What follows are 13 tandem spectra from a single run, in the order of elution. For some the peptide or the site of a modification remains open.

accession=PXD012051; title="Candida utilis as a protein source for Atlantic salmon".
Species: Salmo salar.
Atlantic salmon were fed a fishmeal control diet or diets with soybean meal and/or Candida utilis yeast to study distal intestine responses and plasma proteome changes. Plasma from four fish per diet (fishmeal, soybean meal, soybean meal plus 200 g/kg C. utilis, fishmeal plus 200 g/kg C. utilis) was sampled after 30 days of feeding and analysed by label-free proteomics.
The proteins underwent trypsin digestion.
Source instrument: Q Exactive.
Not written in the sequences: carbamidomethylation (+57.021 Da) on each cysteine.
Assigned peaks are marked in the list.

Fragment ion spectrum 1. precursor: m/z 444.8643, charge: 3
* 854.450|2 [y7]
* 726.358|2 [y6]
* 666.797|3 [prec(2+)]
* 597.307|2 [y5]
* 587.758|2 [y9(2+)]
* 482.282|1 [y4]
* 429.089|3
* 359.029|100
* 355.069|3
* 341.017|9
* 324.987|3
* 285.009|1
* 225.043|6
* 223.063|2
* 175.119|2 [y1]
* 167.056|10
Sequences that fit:
1) SACCKEDAVHR (strong, 90%)

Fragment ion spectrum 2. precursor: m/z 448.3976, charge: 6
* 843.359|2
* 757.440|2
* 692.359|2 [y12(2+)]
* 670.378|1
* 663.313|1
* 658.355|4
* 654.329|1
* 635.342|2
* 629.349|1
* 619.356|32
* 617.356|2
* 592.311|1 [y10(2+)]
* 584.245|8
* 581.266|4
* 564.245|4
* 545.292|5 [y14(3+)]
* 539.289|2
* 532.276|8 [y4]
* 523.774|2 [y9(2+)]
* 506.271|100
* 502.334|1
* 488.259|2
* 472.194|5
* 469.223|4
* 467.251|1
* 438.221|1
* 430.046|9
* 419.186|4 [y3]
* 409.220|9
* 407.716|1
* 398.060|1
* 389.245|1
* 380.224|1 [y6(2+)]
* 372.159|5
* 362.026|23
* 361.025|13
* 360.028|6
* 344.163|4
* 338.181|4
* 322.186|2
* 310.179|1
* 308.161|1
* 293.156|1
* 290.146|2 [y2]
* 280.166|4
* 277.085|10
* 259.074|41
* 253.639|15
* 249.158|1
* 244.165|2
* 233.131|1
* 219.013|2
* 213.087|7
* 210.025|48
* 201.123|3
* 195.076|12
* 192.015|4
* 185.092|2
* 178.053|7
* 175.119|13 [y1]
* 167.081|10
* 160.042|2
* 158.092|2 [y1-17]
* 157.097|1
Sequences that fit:
1) SKDNSQNYIHISIHSAEVKIEDR with an M+2 precursor (strong, 85%)

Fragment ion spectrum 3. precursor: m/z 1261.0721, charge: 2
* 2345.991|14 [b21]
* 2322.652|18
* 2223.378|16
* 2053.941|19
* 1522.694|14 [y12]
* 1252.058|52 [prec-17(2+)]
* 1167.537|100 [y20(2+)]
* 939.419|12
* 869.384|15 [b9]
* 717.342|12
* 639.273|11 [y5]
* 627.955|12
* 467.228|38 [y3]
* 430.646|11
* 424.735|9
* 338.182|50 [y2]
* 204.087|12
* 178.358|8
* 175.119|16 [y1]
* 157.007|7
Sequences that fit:
1) GEPNNSGGREPCIVIN[Deamidated]WGDEYR with an M+1 precursor (moderate, 70%)
2) GEPNNSGGREPCIVINWGDEYR with an M+2 precursor (very weak, 15%)

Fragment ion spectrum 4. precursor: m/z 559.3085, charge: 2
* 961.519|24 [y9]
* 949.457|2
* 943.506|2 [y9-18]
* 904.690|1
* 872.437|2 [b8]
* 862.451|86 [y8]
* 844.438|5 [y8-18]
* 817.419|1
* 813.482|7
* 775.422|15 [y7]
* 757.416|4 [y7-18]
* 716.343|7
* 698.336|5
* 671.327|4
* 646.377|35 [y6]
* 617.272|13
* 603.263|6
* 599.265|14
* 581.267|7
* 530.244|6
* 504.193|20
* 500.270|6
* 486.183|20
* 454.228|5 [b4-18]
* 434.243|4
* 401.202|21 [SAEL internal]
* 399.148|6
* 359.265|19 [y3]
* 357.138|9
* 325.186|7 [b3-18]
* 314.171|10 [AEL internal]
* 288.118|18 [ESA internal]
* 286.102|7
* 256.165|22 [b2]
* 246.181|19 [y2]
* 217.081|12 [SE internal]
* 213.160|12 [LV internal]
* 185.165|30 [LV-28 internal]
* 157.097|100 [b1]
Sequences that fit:
1) [Carbamyl]-LVSESAELVK (strong, 85%)

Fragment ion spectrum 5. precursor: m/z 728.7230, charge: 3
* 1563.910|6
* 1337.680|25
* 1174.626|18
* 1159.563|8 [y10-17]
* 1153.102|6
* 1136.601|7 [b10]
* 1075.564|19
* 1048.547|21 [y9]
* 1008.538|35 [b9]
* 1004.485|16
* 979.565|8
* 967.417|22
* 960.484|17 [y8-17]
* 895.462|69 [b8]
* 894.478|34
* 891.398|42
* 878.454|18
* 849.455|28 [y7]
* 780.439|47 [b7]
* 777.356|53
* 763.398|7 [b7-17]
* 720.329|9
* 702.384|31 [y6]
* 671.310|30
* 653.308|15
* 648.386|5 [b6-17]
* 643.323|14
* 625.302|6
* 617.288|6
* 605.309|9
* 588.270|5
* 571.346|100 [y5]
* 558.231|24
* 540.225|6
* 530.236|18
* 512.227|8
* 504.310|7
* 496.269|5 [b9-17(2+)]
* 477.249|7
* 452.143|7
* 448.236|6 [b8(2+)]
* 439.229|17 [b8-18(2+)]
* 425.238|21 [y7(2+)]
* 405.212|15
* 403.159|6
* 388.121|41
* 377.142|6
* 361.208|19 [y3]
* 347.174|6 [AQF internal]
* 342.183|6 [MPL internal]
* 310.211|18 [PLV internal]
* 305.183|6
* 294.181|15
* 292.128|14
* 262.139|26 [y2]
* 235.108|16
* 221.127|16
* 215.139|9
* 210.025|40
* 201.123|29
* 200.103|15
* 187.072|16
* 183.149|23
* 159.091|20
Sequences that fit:
1) QVRPIADN[Deamidated]LQAQFMPLVDK (strong, 95%)

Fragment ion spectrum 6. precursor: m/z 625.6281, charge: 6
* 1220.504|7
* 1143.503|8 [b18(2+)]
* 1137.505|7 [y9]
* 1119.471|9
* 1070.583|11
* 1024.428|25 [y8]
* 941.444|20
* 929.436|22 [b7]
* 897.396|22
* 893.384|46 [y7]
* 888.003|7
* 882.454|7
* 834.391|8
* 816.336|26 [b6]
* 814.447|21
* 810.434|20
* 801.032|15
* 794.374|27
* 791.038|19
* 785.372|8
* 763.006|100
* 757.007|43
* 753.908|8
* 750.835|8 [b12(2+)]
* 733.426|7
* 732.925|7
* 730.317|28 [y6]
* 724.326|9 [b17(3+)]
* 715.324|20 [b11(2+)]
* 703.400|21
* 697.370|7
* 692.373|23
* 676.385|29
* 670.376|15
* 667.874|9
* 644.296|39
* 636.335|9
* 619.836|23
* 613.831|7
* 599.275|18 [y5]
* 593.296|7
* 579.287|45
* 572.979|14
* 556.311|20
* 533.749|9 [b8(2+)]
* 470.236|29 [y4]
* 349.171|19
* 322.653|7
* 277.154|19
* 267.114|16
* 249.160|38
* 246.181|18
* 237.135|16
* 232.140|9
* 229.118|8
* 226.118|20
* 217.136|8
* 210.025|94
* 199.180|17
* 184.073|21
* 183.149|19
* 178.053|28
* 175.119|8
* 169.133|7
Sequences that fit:
1) CLRPCEIHTFDAEYHLQDLPLIMYMEHGEK with an M+3 precursor (strong, 90%)

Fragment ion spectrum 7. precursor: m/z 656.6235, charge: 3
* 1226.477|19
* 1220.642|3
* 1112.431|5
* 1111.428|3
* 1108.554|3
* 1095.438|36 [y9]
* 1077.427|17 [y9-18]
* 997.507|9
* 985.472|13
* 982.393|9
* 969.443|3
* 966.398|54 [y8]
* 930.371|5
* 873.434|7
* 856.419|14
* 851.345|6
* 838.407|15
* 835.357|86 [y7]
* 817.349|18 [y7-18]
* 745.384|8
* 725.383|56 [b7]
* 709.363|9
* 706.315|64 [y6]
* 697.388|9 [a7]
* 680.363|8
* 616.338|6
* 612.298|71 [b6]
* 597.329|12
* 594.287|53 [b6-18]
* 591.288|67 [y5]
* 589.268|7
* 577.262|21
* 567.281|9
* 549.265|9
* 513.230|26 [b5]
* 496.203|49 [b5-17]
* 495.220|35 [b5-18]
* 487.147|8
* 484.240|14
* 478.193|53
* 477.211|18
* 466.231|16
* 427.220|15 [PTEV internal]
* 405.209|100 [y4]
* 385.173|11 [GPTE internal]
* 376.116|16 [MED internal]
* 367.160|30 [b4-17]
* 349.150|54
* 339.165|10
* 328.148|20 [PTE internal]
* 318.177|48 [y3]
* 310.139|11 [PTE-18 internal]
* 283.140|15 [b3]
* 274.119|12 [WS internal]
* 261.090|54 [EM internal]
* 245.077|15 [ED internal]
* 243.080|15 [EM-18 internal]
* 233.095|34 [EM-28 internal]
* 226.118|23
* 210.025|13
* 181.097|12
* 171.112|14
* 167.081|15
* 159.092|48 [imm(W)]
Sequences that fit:
1) QGPTEVLM[Oxidation]EMEDWSGNK with an M+1 precursor (strong, 95%)
2) QGPTEVLMEM[Oxidation]EDWSGNK with an M+1 precursor (very weak, 5%)

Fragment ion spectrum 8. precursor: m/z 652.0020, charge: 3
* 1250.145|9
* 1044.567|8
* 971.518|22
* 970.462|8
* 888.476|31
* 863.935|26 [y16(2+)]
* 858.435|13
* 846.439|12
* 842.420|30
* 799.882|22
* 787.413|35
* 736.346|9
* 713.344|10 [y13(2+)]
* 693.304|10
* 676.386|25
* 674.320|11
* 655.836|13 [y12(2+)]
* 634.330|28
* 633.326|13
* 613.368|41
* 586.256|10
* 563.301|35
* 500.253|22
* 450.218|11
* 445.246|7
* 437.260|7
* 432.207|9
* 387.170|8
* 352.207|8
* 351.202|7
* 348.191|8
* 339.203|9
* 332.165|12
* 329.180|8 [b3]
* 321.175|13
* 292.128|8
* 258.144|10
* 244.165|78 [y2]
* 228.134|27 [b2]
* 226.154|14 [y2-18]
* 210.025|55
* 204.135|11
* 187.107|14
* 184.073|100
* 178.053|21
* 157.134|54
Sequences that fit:
1) VQTSIDEMTGVVSIVLPK with a calcium ion in place of two protons (+37.947 Da); the site is not settled (weak, 40%)

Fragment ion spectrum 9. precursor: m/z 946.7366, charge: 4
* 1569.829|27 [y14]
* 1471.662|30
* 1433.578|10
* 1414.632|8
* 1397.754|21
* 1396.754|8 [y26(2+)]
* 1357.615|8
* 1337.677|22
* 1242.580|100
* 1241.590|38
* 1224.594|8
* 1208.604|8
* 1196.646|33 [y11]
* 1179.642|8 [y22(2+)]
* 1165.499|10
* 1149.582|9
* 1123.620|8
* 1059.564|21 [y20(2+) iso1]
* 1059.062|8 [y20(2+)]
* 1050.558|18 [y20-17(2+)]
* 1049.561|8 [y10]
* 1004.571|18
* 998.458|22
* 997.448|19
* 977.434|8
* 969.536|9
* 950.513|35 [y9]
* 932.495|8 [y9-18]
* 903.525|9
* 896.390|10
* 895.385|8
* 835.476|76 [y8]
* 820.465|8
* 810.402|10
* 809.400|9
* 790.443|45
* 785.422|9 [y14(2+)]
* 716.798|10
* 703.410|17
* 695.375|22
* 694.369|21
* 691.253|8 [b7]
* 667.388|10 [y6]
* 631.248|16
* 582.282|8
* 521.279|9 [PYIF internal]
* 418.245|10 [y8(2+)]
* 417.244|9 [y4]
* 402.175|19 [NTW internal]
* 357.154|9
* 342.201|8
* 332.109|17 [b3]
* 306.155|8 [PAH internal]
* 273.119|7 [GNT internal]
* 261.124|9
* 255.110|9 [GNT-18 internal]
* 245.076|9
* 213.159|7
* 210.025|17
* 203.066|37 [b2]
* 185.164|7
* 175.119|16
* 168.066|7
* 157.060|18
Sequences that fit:
1) SDESGNTWLTSFVLKSFGGAKPYIFVDPAHIAQAK with an M+2 precursor (strong, 90%)

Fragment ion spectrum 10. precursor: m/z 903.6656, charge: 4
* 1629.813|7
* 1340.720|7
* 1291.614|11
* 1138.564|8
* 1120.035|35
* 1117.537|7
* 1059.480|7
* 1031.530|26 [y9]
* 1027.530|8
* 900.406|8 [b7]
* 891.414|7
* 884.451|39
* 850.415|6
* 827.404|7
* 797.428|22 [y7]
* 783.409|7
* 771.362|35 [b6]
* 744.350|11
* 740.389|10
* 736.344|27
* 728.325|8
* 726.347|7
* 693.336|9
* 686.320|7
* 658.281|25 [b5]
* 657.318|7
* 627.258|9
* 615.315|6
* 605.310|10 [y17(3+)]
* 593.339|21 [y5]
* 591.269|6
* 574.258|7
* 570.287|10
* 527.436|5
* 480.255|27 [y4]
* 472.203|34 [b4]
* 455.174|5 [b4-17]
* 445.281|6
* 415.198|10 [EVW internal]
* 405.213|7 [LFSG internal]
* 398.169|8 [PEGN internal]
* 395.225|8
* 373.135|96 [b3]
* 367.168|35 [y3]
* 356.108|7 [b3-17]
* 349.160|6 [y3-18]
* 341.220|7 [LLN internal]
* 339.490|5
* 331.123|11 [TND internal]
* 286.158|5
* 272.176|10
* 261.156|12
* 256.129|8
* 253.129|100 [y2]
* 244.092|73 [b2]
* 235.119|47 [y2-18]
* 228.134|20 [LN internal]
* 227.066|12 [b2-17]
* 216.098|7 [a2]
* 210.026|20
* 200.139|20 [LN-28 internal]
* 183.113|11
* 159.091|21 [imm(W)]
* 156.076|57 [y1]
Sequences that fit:
1) DQEVWLETNDYN[Deamidated]GMTGKPEGNSLFSGFLLNPH with an M+1 precursor (weak, 60%)
2) DQEVWLETNDYNGMTGKPEGN[Deamidated]SLFSGFLLNPH with an M+1 precursor (very weak, 15%)
3) DQEVWLETN[Deamidated]DYNGMTGKPEGNSLFSGFLLNPH with an M+1 precursor (very weak, 10%)

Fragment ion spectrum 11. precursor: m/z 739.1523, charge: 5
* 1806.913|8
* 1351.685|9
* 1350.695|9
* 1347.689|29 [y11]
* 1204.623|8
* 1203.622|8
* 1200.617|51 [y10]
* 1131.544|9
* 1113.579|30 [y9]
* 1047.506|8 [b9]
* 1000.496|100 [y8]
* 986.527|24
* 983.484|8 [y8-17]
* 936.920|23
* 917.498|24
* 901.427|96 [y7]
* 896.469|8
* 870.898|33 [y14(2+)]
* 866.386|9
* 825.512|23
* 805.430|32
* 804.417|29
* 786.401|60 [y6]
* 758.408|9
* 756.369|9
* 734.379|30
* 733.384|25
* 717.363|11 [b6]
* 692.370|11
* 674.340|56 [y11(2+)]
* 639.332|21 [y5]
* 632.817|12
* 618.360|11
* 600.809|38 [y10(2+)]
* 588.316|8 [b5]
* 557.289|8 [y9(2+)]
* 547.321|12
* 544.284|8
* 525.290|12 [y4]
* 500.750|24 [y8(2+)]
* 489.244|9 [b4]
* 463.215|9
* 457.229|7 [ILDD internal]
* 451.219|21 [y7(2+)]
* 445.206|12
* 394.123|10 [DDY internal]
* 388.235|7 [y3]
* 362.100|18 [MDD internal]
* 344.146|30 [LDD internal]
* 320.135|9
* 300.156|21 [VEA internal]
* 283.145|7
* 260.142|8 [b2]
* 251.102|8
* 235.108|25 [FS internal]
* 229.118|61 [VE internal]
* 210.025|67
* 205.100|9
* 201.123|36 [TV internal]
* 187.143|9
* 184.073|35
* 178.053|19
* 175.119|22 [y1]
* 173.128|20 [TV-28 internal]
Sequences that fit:
1) MKQTVEAMQTILDDLTMDDYFSIVDFNHNVR with an M+2 precursor (very strong, 98%)

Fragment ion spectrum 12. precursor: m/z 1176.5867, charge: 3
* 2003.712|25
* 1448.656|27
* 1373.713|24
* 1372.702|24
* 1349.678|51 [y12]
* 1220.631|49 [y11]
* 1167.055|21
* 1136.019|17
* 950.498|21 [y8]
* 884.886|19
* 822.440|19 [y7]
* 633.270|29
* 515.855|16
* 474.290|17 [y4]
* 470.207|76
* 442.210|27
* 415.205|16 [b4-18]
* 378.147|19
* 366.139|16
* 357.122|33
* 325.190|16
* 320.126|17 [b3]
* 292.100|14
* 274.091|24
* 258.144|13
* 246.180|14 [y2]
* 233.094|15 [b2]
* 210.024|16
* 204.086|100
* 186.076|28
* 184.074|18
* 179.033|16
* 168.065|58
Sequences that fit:
1) TMSLAYSSPHISSDIVFDILEGNVQNSFDIVK with an M+1 precursor (strong, 90%)

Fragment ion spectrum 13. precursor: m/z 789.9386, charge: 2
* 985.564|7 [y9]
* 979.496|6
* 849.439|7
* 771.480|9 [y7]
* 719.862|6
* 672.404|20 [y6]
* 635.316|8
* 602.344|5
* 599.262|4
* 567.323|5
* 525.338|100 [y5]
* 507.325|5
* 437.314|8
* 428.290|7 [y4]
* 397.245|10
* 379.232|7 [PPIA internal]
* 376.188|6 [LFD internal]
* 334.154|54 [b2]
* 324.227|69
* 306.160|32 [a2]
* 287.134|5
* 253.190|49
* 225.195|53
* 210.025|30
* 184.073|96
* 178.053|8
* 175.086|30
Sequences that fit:
1) FWLFDVVFPPIAK (very strong, 99%)